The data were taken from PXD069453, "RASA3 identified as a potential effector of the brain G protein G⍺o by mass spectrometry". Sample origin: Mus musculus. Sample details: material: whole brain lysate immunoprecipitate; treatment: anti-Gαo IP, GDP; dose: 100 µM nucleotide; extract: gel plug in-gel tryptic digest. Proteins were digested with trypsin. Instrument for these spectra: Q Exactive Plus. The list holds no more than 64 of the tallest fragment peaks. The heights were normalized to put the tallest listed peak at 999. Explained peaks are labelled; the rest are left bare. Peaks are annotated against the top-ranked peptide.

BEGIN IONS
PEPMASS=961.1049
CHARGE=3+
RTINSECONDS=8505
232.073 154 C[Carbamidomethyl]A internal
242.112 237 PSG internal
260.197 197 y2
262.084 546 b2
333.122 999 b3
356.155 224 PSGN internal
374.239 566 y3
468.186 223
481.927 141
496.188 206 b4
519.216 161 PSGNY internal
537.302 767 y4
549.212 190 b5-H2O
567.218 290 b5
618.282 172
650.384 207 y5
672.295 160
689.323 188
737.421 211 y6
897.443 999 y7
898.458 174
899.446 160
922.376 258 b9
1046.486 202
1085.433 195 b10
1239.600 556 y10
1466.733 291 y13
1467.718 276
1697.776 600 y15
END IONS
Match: TC[Carbamidomethyl]AYAPSGNYVAC[Carbamidomethyl]GGLDNIC[Carbamidomethyl]SIYNLK
Certainty: confident, 99%
Alternative assignments: n/a
Mods: carbamidomethylation on C2, carbamidomethylation on C13 and carbamidomethylation on C20
Calculated monoisotopic mass: 2880.2881 Da
Mass error: +1.7 ppm
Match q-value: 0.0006
Cleavage: one end was not made by the enzyme